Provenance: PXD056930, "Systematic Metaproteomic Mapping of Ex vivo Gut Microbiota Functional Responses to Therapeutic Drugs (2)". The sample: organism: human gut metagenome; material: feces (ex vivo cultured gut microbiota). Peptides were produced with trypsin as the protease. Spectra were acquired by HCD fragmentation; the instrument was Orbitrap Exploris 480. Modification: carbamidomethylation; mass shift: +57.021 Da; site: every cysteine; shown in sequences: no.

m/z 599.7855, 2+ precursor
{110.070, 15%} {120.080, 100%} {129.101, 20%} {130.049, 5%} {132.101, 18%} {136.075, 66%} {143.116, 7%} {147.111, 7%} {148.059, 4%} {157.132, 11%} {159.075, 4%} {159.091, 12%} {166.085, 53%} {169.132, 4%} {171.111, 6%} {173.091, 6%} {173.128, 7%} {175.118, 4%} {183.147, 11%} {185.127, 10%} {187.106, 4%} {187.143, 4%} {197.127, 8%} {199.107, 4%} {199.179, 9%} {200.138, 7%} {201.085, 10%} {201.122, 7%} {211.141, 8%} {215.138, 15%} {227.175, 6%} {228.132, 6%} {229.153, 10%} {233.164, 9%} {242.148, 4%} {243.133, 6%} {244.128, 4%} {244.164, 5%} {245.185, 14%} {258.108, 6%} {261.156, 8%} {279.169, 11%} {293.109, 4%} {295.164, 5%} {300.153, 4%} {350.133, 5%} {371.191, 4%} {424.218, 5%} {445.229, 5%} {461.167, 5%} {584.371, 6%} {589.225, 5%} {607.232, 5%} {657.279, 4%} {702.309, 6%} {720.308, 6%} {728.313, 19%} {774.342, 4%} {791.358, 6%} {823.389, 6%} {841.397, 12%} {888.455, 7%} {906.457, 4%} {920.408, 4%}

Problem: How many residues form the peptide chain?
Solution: It has 10 residues.

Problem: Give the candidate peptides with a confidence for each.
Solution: EGYEQLAEIF (very high)

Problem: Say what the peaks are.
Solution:
- 120.08: imm. F
- 136.08: imm. Y
- 157.13: int(LA-CO)
- 159.08: a2+
- 166.09: y1+
- 173.09: int(AE-CO)
- 185.13: int(LA)
- 201.09: int(AE)
- 215.14: int(EI-CO)
- 242.15: int(QL)
- 243.13: int(EI)
- 258.11: int(EQ)
- 261.16: y2-H2O+
- 279.17: y2+
- 293.11: int(YE)
- 350.13: b3+
- 371.19: int(EQL)
- 461.17: b4-H2O+
- 589.23: b5-H2O+
- 607.23: b5+
- 702.31: b6-H2O+
- 720.31: b6+
- 791.36: b7+

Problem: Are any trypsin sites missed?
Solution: No site was missed.

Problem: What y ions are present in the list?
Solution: y1 and y2.